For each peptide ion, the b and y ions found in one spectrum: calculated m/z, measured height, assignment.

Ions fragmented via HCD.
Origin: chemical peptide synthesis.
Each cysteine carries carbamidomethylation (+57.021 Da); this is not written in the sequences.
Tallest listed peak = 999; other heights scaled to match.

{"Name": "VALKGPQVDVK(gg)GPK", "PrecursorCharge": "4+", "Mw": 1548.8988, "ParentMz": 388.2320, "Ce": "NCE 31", "ions": [[147.11,210,"y1"],[171.11,350,"b2"],[244.17,310,"y2"],[272.17,20,"y4 2+"],[301.19,999,"y3"],[321.70,40,"y5 2+"],[347.72,30,"b7 2+"],[379.21,40,"y6 2+"],[428.75,20,"y7 2+"],[436.25,20,"b12 3+"],[454.76,20,"b9 2+"],[469.31,20,"b5"],[541.30,160,"y9 2+"],[543.32,539,"y4"],[569.81,80,"y10 2+"],[633.86,509,"y11 2+"],[642.39,320,"y5"],[690.40,60,"y12 2+"],[694.42,130,"b7"],[702.40,20,"b13 2+"],[757.42,629,"y6"],[856.49,240,"y7"],[908.52,100,"b9"],[984.55,30,"y8"],[1081.60,130,"y9"],[1138.62,50,"y10"]]}

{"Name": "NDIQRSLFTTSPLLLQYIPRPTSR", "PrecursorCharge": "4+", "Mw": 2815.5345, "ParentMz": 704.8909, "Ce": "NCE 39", "ions": [[175.12,200,"y1"],[230.08,200,"b2"],[262.15,10,"y2"],[343.16,70,"b3"],[357.21,30,"y6 2+"],[357.68,20,"b6 2+"],[413.75,20,"y7 2+"],[460.25,110,"y4"],[471.22,20,"b4"],[495.28,60,"y8 2+"],[518.64,40,"y13 3+"],[559.31,180,"y9 2+"],[615.85,430,"y10 2+"],[616.35,260,"y5"],[627.32,70,"b5"],[672.39,549,"y11 2+"],[713.41,130,"y6"],[714.35,140,"b6"],[728.94,250,"y12 2+"],[777.46,999,"y13 2+"],[820.98,240,"y14 2+"],[825.47,50,"y21 3+"],[826.49,90,"y7"],[827.44,300,"b7"],[863.16,50,"y22 3+"],[871.50,180,"y15 2+"],[901.50,30,"y23 3+"],[922.03,90,"y16 2+"],[974.51,170,"b8"],[989.55,50,"y8"],[995.56,70,"y17 2+"],[996.03,60,"b17 2+"],[1075.55,60,"b9"],[1095.62,20,"y19 2+"],[1117.61,40,"y9"],[1176.60,20,"b10"],[1263.63,40,"b11"]]}

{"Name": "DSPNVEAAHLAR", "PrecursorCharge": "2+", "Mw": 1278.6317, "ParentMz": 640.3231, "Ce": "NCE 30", "ions": [[175.12,40,"y1"],[203.07,30,"b2"],[246.16,50,"y2"],[359.24,50,"y3"],[414.16,70,"b4"],[433.75,30,"y8 2+"],[490.77,60,"y9 2+"],[496.30,100,"y4"],[513.23,70,"b5"],[539.29,999,"y10 2+"],[567.34,140,"y5"],[582.81,90,"y11 2+"],[638.37,260,"y6"],[642.27,10,"b6"],[767.42,500,"y7"],[784.35,10,"b8"],[866.48,190,"y8"],[921.41,10,"b9"],[980.53,120,"y9"],[1077.58,60,"y10"]]}